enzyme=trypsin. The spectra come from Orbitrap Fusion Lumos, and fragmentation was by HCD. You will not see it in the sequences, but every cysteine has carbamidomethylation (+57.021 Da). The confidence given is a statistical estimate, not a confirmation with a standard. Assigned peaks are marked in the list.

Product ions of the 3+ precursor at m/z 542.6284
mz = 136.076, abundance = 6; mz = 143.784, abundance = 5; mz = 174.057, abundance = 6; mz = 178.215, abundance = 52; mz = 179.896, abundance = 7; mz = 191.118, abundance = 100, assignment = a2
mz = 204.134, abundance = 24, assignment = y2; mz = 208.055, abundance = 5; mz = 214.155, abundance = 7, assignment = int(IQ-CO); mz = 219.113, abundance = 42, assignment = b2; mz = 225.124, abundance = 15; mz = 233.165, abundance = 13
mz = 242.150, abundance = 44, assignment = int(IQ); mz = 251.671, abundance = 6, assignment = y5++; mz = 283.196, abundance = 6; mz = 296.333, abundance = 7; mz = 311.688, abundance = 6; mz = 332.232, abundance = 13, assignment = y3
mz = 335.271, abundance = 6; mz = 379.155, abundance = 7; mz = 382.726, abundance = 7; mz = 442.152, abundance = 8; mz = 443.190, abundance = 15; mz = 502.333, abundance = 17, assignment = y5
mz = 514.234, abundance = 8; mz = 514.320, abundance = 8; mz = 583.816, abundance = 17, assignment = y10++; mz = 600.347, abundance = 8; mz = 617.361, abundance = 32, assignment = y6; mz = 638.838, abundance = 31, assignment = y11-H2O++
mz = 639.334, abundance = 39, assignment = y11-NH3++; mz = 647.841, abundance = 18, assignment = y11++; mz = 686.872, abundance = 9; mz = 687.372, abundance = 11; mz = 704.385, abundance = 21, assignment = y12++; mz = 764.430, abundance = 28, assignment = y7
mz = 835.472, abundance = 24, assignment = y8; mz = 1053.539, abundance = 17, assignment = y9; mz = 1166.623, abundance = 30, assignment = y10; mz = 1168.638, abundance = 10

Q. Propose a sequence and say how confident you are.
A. AFIQLW[Dioxidation]AFDAVKGK - 90%